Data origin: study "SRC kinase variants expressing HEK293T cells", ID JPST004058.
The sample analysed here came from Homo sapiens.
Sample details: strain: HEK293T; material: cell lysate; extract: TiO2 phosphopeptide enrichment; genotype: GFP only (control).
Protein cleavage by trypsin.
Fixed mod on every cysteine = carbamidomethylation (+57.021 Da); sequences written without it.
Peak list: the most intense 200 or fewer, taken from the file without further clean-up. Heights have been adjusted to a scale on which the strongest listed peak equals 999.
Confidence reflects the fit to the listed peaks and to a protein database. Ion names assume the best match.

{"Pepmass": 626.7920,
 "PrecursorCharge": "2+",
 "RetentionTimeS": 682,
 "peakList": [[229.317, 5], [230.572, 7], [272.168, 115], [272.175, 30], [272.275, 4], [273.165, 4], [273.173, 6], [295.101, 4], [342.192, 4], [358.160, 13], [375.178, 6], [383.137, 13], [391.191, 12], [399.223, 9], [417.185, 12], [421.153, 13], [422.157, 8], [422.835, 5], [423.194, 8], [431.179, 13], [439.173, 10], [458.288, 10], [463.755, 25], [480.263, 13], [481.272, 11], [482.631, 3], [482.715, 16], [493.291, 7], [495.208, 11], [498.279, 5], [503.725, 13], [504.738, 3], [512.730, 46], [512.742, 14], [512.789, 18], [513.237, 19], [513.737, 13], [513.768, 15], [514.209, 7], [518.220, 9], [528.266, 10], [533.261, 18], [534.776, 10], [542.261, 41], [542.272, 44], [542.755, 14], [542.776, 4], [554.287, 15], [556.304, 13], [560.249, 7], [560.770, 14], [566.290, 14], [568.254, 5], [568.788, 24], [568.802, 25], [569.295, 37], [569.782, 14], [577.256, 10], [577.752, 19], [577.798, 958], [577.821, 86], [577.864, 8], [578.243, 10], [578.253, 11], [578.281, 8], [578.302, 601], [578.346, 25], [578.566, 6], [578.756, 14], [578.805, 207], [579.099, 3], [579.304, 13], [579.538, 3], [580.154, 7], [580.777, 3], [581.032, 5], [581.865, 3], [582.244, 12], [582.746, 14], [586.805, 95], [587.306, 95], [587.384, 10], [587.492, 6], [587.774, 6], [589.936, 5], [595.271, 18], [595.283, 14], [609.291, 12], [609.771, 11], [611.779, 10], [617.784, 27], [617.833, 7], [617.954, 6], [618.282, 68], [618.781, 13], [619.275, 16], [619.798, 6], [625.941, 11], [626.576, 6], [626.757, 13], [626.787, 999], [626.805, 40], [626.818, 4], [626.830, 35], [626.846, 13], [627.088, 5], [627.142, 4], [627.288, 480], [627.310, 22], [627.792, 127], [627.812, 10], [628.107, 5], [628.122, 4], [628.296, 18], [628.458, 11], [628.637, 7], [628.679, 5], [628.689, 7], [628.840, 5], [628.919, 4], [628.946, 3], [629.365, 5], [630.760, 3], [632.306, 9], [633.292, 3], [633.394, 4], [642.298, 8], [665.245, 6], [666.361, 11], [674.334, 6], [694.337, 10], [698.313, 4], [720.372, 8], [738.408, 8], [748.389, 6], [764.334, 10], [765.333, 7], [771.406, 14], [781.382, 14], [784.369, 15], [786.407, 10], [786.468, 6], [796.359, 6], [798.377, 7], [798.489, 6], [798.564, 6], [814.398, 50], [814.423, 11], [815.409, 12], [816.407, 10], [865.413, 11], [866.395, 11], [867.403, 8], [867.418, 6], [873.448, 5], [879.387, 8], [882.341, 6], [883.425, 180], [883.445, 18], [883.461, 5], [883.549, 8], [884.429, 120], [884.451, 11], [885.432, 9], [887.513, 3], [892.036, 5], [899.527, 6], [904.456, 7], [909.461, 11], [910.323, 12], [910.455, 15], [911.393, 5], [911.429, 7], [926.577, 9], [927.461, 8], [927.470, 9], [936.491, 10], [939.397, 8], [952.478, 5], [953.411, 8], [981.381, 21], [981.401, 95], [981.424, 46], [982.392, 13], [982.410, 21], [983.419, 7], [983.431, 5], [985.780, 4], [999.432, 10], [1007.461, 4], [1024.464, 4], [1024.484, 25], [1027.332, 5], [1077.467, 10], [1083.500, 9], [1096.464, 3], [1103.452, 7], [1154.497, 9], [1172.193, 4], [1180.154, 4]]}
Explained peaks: 272.168 = y2, 439.173 = y3, 595.271 = y4, 694.337 = y5, 781.382 = y6, 391.191 = y6(2+), 1024.464 = y8, 512.730 = y8(2+), 577.256 = y9(2+), 358.160 = b3, 814.398 = b7, 981.401 = b8, 421.153 = y3-H2O, 578.243 = y4-NH3, 764.334 = y6-NH3, 399.223 = y7-H3PO4(2+), 503.725 = y8-H2O(2+), 528.266 = y9-H3PO4(2+), 568.254 = y9-H2O(2+), 883.425 = b8-H3PO4, 786.407 = a7, 953.411 = a8, 577.798 = precursor-H3PO4(2+), 617.784 = precursor-H2O(2+), 618.282 = precursor-NH3(2+), 626.787 = precursor(2+), 422.157 = y3-H2O 13C, 618.781 = precursor-NH3(2+) 13C, 765.333 = y6-NH3 13C, 982.410 = b8 13C, 983.419 = b8 13C2
Proposed peptide: VEENSVRS[+79.9663]PR (confidence 99%)
PTMs: phosphorylation on S8
Molecular formula: C47H82N17O21P
Mass error: +6.8 ppm
Backbone bonds with an ion: 8 of 9
Protein: PHD finger protein 3 (PHF3, Q92576)
Species: Homo sapiens
Precursor neutral mass: 1251.569 Da
Order not shown by the fragments: P9-R10